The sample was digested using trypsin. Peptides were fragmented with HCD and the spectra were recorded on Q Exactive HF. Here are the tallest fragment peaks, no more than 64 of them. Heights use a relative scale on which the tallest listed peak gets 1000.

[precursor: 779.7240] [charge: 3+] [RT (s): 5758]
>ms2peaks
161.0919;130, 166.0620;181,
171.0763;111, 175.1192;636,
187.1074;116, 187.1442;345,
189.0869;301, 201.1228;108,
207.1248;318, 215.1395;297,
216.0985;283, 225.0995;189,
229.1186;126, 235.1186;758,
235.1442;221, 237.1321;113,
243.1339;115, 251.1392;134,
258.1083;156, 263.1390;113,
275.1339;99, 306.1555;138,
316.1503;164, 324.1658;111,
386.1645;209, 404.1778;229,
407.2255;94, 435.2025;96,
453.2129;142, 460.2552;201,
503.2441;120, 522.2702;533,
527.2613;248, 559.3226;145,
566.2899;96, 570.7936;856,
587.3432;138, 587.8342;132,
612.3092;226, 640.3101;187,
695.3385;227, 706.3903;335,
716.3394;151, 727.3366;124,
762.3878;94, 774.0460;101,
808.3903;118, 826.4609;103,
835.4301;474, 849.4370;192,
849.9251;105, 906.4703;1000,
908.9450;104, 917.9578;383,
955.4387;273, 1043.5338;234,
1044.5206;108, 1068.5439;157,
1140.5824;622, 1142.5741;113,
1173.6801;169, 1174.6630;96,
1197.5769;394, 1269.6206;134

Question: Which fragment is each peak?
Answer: y1 +R 175.1192, y4 +GID 460.2552, y5 +V 559.3226, y6 +F 706.3903, y7 +E 835.4301, y8 +A 906.4703, y9 +H 1043.5338, y9²⁺ 522.2702, y10 +P 1140.5824, y10²⁺ 570.7936, y11 +E 1269.6206, y15²⁺ 849.4370, y16²⁺ +H 917.9578, b2 +ST 189.0869, b4 +SQ 404.1778, b5 +V 503.2441, b6 +H 640.3101, b7 +S 727.3366, b9 +VE 955.4387, b10 +L 1068.5439, b11 +E 1197.5769, b13²⁺ +PH 716.3394, y16-H2O²⁺ 908.9450, b2-H2O 171.0763, b3-H2O 258.1083, b4-H2O 386.1645, b8-H2O 808.3903, a2 161.0919, a6 612.3092, precursor-NH3³⁺ 774.0460, internal-SV 187.1074, internal-VE-CO 201.1228, internal-PH-CO 207.1248, internal-EL-CO 215.1395, internal-SQ 216.0985, internal-HS 225.0995, internal-VE 229.1186, internal-PH 235.1186, internal-EL 243.1339, internal-PHA 306.1555, internal-SVE 316.1503, internal-VHS 324.1658, internal-EPHA 435.2025, internal-HSVE 453.2129

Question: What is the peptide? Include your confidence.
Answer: STSQVHSVELEPHAEFVGIDR
Confidence in the match: firm

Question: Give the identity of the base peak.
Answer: The ion observed at m/z 906.4703 is y8. It represents the last 8 residues (AEFVGIDR), charge 1+.